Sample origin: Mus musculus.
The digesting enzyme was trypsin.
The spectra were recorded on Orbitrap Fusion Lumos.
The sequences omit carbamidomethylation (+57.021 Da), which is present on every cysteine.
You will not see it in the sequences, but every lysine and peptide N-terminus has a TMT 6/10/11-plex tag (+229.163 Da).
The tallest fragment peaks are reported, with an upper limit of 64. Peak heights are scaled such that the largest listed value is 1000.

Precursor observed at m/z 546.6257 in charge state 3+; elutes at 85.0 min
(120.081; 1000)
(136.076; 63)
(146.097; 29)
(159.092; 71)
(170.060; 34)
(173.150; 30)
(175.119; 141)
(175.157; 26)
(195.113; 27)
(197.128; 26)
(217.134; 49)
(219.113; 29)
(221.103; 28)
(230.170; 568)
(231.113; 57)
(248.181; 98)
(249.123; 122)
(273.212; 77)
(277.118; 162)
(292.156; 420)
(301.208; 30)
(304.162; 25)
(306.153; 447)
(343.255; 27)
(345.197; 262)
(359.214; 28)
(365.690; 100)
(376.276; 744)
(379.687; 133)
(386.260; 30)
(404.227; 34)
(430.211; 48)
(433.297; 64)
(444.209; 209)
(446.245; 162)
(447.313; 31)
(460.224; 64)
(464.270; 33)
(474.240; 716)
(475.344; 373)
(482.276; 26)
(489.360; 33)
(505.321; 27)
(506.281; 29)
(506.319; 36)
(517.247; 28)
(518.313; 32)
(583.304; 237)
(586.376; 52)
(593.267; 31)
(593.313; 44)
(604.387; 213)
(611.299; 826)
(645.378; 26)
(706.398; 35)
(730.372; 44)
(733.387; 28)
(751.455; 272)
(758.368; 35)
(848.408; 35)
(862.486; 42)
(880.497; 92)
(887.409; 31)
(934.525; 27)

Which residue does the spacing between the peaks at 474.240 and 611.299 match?
The match is histidine (H): gap 137.059, residue mass 137.059.

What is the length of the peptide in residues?
9 residues long.

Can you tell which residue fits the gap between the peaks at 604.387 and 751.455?
The spacing of 147.068 matches phenylalanine (F), whose residue mass is 147.068.

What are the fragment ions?
120.081 imm. F, 611.299 b3, 376.276 y1, 474.240 b2, 230.170 whole tag, 306.153 b3++, 475.344 y2, 751.455 y4, 345.197 b1, 583.304 a3, 604.387 y3, 444.209 b5++, 446.245 a2, 277.118 internal FE, 379.687 b4++, 249.123 internal FE-CO, 880.497 y5, 586.376 y3-H2O, 730.372 a4, 862.486 y5-H2O, 758.368 b4, 887.409 b5

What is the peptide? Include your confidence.
1. DEHFEFEVK (prob. 99%)

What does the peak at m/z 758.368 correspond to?
Peak at m/z 758.368, assigned b4: the first 4 residues (DEHF), charge 1+.

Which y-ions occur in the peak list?
y1, y2, y3, y4 and y5.

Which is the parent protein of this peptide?
Kinesin-like protein KIF16B (Kif16b, B1AVY7), residues 1194 to 1202.